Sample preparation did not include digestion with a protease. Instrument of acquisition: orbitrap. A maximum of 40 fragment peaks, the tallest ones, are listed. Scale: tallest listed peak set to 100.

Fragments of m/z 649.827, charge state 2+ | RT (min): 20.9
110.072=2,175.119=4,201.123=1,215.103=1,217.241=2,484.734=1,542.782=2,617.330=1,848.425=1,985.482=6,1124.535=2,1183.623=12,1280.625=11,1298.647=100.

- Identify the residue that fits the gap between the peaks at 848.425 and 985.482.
  Observed 137.057, residue mass 137.059, matched to histidine (H).

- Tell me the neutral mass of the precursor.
  A neutral mass of 1297.639 Da follows from (m/z − 1.00728) × 2.

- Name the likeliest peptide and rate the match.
  1) DVVHTSEEARR (confident)

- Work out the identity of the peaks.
  110.072 immonium H, 175.119 y1, 215.103 b2, 484.734 y8-NH3 2+, 542.782 y9 2+, 848.425 y7, 985.482 y8, 1124.535 b10, 1183.623 y10, 1298.647 precursor